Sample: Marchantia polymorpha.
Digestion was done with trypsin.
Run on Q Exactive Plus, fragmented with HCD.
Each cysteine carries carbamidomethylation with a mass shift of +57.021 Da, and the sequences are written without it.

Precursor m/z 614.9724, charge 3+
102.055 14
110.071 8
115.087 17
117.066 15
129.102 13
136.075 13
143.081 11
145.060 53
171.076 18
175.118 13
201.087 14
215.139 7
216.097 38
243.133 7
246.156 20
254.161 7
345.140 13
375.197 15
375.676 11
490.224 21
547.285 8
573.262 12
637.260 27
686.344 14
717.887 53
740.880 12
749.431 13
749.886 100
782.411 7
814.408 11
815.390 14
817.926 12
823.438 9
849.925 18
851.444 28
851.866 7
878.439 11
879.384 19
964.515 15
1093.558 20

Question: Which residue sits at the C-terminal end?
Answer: Arginine (R)

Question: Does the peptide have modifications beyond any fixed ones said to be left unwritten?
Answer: Yes, the peptide bears oxidation on M13.

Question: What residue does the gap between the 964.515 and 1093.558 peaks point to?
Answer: Taking the difference yields 129.043, in agreement with glutamate (E), residue mass 129.043.

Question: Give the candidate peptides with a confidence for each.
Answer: {"SGAEPRPGVLELM(ox)DEAR": "99%"}

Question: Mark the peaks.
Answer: 175.12 -> y1, 246.16 -> y2, 375.20 -> y3, 490.22 -> y4, 637.26 -> y5, 375.68 -> y6++, 879.38 -> y7, 749.89 -> y13++, 814.41 -> y14++, 849.93 -> y15++, 878.44 -> y16++, 145.06 -> b2, 216.10 -> b3, 345.14 -> b4, 964.52 -> b10, 1093.56 -> b11, 547.29 -> b11++, 573.26 -> y5-CH4SO, 686.34 -> y6-CH4SO, 815.39 -> y7-CH4SO, 717.89 -> y13-CH4SO++, 740.88 -> y13-H2O++, 782.41 -> y14-CH4SO++, 817.93 -> y15-CH4SO++, 117.07 -> a2, 201.09 -> internal-AE, 215.14 -> internal-LE-CO, 243.13 -> internal-LE, 254.16 -> internal-PR, 102.06 -> immonium E